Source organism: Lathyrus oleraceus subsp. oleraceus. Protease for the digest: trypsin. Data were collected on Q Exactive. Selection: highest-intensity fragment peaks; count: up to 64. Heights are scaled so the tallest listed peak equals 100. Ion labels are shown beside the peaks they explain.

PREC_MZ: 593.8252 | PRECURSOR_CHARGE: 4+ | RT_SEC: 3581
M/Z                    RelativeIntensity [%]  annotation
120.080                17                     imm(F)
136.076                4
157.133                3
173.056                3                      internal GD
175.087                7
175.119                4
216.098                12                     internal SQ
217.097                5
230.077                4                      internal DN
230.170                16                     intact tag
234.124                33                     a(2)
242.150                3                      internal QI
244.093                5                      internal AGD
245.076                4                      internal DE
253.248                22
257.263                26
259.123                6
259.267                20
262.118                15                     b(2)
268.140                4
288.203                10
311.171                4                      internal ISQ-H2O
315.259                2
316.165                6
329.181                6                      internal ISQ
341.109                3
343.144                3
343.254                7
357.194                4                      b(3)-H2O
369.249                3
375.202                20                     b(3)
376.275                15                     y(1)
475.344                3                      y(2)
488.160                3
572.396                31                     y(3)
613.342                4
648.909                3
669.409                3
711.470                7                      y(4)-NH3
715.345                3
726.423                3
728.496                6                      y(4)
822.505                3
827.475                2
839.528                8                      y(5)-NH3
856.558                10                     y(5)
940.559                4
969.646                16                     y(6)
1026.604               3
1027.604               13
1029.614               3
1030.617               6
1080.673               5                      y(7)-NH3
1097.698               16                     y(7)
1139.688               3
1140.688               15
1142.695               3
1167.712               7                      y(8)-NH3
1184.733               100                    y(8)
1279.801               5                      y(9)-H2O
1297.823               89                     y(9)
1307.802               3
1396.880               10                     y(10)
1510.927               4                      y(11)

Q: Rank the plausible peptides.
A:
1. NFLAGDEDNVISQIQRPVK(tmt) (confidence 99%)

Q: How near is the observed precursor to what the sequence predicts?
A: The theoretical m/z is 593.8247, which gives an error of +0.8 ppm.

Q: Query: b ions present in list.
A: b2 and b3.

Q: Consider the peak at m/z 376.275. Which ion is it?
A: m/z 376.275: y(1), the last residue (K), charge 1+.

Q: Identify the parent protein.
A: Vicilin (P13918, Pisum sativum), residues 396 to 414; it is shared, with other genes numbering 3.